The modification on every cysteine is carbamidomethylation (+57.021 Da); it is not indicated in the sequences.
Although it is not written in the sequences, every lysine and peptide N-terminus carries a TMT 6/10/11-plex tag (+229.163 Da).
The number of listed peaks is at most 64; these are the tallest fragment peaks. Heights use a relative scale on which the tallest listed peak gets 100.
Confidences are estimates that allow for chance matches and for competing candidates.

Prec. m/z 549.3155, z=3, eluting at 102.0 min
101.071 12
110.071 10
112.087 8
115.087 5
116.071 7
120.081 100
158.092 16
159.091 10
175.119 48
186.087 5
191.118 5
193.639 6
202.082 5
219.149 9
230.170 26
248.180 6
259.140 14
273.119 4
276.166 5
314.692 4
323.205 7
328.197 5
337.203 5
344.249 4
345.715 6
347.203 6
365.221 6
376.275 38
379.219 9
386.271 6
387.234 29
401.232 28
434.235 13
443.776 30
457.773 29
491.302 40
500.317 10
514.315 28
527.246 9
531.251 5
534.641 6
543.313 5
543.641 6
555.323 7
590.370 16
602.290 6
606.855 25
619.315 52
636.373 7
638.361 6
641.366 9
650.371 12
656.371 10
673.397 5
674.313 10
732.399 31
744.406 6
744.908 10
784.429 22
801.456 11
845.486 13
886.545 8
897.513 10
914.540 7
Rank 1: RWTQLLANSATR - 0.99
PTMs: only the fixed ones
Molecular formula: C69[13C]4H121N22[15N]O20
Share of listed intensity explained: 57%
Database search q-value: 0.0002
From protein: Spectrin alpha chain, non-erythrocytic 1 (Sptan1, P16546)
Taxon: Mus musculus
Measured neutral mass: 1644.925 Da
Order not shown by the fragments: W2-T3, A7-N8
Fragment ions:
| m/z | ion |
|---|---|
| 101.071 | Imm-Q |
| 112.087 | Imm-R-NH3 |
| 158.092 | y(1)-NH3 |
| 159.091 | Imm-W |
| 175.119 | y(1) |
| 186.087 | int(AN) |
| 193.639 | b(1)²⁺ |
| 202.082 | int(NS) |
| 230.170 | intact tag |
| 259.140 | y(2)-NH3 |
| 273.119 | int(ANS) |
| 276.166 | y(2) |
| 328.197 | b(3)-H2O²⁺ |
| 337.203 | b(3)²⁺ |
| 347.203 | y(3) |
| 386.271 | b(1) |
| 401.232 | b(4)²⁺ |
| 434.235 | y(4) |
| 457.773 | b(5)²⁺ |
| 514.315 | b(6)²⁺ |
| 531.251 | y(5)-NH3 |
| 543.313 | precursor-H2O³⁺ |
| 543.641 | precursor-NH3³⁺ |
| 555.323 | b(2)-NH3 |
| 602.290 | y(6)-NH3 |
| 606.855 | b(8)²⁺ |
| 619.315 | y(6) |
| 641.366 | b(9)-H2O²⁺ |
| 650.371 | b(9)²⁺ |
| 656.371 | b(3)-NH3 |
| 673.397 | b(3) |
| 732.399 | y(7) |
| 784.429 | b(4)-NH3 |
| 801.456 | b(4) |
| 845.486 | y(8) |
| 886.545 | a(5) |
| 897.513 | b(5)-NH3 |
| 914.540 | b(5) |

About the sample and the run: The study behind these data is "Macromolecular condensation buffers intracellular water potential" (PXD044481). Biological source: Mus musculus. The proteins underwent trypsin digestion. Acquisition details: instrument Q Exactive, fragmentation HCD.